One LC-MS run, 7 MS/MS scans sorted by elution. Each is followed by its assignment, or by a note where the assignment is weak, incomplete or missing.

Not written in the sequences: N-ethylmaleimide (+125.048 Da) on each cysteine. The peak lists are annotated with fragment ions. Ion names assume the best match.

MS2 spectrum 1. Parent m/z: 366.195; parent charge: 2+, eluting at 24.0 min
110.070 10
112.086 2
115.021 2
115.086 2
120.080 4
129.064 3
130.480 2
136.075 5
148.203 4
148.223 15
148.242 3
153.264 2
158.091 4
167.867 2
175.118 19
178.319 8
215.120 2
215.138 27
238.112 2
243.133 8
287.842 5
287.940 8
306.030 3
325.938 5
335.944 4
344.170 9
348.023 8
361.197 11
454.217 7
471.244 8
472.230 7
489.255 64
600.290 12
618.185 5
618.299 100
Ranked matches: no reliable match

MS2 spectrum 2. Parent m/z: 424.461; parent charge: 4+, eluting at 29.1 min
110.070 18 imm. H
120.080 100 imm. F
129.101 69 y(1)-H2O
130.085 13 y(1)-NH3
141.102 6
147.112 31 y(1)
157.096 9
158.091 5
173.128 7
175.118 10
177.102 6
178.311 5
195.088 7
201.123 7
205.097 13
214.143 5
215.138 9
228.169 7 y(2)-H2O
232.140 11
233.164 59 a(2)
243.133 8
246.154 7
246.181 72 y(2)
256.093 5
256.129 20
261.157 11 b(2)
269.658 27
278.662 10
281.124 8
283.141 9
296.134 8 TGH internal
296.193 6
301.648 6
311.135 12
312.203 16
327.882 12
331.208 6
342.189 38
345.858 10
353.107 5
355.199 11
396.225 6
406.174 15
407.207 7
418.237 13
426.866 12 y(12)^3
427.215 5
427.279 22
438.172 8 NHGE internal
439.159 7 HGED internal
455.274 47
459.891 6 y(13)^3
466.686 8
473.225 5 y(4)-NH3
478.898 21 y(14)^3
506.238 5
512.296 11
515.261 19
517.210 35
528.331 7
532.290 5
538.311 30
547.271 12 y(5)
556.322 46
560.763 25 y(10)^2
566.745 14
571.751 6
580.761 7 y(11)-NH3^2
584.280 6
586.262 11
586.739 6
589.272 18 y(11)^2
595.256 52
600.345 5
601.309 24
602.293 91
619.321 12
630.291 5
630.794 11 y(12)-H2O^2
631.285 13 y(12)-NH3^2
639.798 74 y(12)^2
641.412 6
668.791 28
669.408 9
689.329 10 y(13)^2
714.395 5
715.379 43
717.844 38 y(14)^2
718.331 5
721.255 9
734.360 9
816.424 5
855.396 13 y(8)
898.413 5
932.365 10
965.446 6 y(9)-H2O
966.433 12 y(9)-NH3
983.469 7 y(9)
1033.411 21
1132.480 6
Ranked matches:
1) LFGVTGHQGNHGEDVK	firm
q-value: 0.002

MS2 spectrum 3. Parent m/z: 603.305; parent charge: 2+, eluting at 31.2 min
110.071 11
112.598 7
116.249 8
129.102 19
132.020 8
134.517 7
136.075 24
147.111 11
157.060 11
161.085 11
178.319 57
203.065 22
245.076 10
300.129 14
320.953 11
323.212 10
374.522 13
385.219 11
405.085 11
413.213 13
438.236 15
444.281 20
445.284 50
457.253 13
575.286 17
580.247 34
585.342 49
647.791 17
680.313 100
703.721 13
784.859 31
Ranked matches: unknown

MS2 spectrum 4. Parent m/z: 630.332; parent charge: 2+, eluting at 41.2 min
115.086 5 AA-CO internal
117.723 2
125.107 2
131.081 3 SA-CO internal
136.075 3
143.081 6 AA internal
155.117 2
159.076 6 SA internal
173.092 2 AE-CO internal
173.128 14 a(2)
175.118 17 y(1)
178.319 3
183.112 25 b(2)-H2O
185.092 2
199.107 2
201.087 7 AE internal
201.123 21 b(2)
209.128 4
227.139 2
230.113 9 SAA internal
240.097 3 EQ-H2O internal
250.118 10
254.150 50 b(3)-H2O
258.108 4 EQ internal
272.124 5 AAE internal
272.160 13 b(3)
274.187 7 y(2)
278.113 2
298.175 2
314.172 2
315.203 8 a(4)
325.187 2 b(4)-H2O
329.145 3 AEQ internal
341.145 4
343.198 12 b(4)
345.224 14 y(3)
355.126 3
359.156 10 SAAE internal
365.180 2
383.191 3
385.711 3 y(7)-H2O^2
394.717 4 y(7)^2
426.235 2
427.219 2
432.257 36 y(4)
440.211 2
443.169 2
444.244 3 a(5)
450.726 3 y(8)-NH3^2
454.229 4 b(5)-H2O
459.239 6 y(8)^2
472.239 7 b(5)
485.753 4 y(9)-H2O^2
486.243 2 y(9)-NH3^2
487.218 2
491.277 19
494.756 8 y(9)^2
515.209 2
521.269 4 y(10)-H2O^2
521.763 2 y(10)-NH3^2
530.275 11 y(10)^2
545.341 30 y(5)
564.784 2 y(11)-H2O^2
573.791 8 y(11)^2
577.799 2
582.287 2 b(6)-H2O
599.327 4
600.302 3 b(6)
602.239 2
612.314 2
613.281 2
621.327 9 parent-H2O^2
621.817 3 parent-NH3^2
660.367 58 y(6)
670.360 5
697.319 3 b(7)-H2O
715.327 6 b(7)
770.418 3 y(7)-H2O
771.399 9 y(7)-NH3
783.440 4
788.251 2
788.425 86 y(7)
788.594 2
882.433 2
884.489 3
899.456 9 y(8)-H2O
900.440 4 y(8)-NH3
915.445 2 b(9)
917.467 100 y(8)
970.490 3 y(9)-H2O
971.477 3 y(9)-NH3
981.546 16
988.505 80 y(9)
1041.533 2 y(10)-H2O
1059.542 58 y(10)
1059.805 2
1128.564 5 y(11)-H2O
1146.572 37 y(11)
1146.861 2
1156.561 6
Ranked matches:
1) LSAAEQDLSAVR	firm
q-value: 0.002

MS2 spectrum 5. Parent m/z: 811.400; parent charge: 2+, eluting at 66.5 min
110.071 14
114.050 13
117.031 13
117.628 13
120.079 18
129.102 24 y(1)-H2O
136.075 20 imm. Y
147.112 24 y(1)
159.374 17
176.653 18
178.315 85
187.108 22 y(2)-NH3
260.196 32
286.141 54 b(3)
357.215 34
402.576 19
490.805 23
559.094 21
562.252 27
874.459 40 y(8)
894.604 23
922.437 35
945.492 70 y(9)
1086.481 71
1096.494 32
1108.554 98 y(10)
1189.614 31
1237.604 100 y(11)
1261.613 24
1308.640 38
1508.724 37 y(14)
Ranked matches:
1) IGDVEYADEALELGK	firm
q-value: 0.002

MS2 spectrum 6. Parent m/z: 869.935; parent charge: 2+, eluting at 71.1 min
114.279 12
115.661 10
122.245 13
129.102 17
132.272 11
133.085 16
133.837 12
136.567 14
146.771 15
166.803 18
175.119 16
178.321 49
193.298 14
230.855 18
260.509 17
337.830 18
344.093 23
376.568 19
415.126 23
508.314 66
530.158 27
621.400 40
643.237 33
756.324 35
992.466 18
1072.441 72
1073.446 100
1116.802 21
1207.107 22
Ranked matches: no peptide assigned

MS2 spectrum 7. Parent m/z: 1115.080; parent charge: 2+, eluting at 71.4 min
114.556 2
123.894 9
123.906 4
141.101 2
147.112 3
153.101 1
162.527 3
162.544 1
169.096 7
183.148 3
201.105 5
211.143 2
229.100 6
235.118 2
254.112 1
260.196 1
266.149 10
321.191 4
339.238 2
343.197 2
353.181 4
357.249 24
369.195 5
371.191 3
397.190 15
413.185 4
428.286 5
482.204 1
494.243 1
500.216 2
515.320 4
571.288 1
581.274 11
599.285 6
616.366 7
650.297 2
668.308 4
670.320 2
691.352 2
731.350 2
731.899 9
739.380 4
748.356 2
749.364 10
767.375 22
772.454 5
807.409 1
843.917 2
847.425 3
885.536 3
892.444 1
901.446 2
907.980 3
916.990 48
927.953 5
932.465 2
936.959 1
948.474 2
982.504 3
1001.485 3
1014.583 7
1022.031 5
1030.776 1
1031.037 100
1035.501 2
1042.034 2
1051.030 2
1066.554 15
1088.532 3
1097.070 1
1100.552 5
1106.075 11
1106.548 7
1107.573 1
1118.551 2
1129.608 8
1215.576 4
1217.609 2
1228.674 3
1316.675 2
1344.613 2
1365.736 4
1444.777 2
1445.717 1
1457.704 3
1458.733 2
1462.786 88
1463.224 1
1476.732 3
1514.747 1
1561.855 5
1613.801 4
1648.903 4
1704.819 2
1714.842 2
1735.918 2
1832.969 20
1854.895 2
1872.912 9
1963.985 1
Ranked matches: unassigned

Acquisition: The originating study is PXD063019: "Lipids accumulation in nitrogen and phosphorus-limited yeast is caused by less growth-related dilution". Species listed for the study: Yarrowia lipolytica and Rhodotorula toruloides. The sample: strain: IFO0880; material: cells; method: label-free data-dependent acquisition, Orbitrap Fusion Lumos. The proteins had been digested by trypsin. For these spectra the fragmentation method was HCD.